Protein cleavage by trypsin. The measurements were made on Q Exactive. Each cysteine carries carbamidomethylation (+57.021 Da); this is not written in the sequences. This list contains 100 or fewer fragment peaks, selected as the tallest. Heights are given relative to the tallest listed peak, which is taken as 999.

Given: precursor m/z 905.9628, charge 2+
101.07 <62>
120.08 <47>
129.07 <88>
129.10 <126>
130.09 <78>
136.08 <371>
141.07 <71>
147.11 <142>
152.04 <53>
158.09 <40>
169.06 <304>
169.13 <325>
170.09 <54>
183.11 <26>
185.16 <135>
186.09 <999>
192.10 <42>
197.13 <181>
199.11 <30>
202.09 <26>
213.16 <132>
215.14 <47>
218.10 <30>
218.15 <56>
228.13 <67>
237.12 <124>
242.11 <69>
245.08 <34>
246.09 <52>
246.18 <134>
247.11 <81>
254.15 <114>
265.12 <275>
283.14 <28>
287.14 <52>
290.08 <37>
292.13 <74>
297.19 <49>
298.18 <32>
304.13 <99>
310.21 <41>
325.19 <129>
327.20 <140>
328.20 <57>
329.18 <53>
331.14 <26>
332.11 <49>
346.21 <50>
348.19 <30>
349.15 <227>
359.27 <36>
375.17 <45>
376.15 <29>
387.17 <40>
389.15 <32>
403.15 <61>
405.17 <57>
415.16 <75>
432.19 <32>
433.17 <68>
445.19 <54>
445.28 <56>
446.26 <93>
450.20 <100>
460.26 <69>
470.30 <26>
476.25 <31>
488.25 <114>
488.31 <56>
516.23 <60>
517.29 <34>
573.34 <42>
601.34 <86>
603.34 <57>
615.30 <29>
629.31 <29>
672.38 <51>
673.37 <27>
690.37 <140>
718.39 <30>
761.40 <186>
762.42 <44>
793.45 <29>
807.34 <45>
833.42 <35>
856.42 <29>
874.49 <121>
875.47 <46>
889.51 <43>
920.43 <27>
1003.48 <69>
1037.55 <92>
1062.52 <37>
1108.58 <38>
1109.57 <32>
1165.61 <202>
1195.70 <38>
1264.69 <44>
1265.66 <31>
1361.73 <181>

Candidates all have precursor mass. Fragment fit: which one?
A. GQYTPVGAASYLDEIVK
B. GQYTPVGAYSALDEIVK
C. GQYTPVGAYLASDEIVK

Choice C (GQYTPVGAYLASDEIVK).

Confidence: confident
Peak assignments:
* 147.11 = y1
* 246.18 = y2
* 359.27 = y3
* 488.31 = y4
* 603.34 = y5
* 690.37 = y6
* 761.40 = y7
* 874.49 = y8
* 1037.55 = y9
* 1108.58 = y10
* 1165.61 = y11
* 1264.69 = y12
* 1361.73 = y13
* 186.09 = b2
* 349.15 = b3
* 450.20 = b4
* 129.10 = y1-H2O
* 130.09 = y1-NH3
* 470.30 = y4-H2O
* 169.06 = b2-NH3
* 331.14 = b3-H2O
* 432.19 = b4-H2O
* 433.17 = b4-NH3
* 920.43 = b9-NH3
* 158.09 = a2
* 129.07 = internal GA
* 169.13 = internal PV-CO
* 185.16 = internal IV-CO
* 197.13 = internal PV
* 199.11 = internal TP
* 213.16 = internal IV
* 228.13 = internal VGA
* 237.12 = internal YT-CO
* 245.08 = internal DE
* 247.11 = internal YT-H2O
* 254.15 = internal PVG
* 265.12 = internal YT
* 292.13 = internal QY
* 298.18 = internal TPV
* 325.19 = internal PVGA
* 332.11 = internal SDE
* 348.19 = internal AYL
* 403.15 = internal ASDE
* 445.19 = internal SDEI
* 488.25 = internal PVGAY
* 601.34 = internal PVGAYL
* 101.07 = Q immonium
* 136.08 = Y immonium